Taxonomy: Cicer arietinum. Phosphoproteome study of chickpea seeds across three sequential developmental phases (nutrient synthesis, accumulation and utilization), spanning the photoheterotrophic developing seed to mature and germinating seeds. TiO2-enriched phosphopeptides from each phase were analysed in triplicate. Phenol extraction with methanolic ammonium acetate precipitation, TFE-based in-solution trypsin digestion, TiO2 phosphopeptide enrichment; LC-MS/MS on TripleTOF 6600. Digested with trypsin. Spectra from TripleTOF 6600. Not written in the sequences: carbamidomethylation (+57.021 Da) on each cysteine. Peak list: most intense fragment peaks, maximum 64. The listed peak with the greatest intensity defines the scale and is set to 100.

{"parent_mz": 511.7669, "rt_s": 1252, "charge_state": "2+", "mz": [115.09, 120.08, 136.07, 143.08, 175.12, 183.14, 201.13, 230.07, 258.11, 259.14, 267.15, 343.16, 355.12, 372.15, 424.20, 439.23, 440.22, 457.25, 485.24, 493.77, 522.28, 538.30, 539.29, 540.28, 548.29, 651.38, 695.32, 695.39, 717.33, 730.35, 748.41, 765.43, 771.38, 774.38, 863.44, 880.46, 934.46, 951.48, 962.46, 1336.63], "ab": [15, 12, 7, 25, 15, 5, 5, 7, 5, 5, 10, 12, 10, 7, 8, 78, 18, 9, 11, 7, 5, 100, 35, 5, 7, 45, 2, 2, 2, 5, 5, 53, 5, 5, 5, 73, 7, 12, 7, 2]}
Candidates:
1. AADNLVYTR | 99%
PTMs: none | Precursor mass error: -0.0 ppm | Share of listed intensity explained: 72% | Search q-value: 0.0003 | Protein: Protein fluG (LOC101500433, A0A1S2Y255) | Residues: 604-612 | Precursor neutral mass: 1021.519 Da | Order not fixed by the main ion series: Y7-R9
Assigned peaks: [(136.07, "imm. Y"), (143.08, "b2"), (230.07, "internal DN"), (258.11, "b3"), (259.14, "y2-NH3"), (343.16, "internal DNL"), (355.12, "b4-NH3"), (372.15, "b4"), (439.23, "y3"), (485.24, "b5"), (538.30, "y4"), (651.38, "y5"), (730.35, "b7-NH3"), (748.41, "y6-NH3"), (765.43, "y6"), (863.44, "y7-NH3"), (880.46, "y7"), (934.46, "y8-NH3"), (951.48, "y8")]